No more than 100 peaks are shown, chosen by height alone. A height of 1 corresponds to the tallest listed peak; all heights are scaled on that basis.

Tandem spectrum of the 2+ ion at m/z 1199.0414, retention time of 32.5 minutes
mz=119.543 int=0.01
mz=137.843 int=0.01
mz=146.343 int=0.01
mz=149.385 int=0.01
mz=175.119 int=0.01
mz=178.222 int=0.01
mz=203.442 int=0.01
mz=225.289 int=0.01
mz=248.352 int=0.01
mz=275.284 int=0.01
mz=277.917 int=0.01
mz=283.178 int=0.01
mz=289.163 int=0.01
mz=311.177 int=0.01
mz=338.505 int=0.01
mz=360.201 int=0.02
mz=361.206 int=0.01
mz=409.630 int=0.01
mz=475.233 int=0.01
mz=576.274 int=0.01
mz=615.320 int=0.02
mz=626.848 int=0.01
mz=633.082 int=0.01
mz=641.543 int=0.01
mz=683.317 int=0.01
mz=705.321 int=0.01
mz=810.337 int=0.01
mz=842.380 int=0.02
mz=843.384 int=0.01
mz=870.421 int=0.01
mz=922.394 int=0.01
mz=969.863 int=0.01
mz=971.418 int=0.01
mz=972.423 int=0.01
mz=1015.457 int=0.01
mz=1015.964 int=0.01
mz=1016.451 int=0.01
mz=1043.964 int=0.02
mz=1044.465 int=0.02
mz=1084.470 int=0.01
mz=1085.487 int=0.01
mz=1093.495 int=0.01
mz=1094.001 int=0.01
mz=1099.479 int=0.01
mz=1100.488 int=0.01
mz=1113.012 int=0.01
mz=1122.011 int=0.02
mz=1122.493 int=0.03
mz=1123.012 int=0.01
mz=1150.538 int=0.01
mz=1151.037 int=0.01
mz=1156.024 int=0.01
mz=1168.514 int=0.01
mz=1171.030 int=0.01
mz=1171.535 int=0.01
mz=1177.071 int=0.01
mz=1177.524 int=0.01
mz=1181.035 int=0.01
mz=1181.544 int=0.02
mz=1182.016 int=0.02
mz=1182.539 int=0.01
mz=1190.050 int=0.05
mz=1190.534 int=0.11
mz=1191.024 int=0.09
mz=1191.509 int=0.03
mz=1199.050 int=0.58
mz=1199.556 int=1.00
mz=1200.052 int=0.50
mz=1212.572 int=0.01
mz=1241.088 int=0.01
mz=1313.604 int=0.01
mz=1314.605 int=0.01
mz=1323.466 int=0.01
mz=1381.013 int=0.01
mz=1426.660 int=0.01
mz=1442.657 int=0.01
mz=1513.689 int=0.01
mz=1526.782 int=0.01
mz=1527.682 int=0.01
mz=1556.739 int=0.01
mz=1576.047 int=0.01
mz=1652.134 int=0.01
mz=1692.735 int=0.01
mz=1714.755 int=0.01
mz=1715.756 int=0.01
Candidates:
1. GPGVGWENSAETLQEHETDANR, confident, 99%
Elemental formula: C99H149N31O39
Error: +2.2 ppm
Matched intensity: 87%
Assigned peaks: y1+ 175.119, y2+ 289.163, y3+ 360.201, y4+ 475.233, y5+ 576.274, y6+ 705.321, y7+ 842.380, y8+ 971.418, y9+ 1099.479, y10+ 1212.572, y11+ 1313.604, y12+ 1442.657, y13+ 1513.689, y15+ 1714.755, y16++ 922.394, y17++ 1015.457, y18++ 1043.964, y19++ 1093.495, y20++ 1122.011, b4+ 311.177, b7+ 683.317, b11+ 1084.470, b14+ 1426.660, b16+ 1692.735, y20-H2O++ 1113.012, b12-NH3+ 1168.514, a4+ 283.178, p-H2O++ 1190.050, p-NH3++ 1190.534, p++ 1199.050, y3+ iso1 361.206, y7+ iso1 843.384, y8+ iso1 972.423, y17++ iso1 1015.964, y18++ iso1 1044.465, y19++ iso1 1094.001, y9+ iso1 1100.488, p++ iso1 1199.556, p++ iso2 1200.052, y11+ iso1 1314.605, y15+ iso1 1715.756

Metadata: Conditions of this sample: run type: standard. Frag. method: HCD. No biological sample was used; the peptides were synthesised.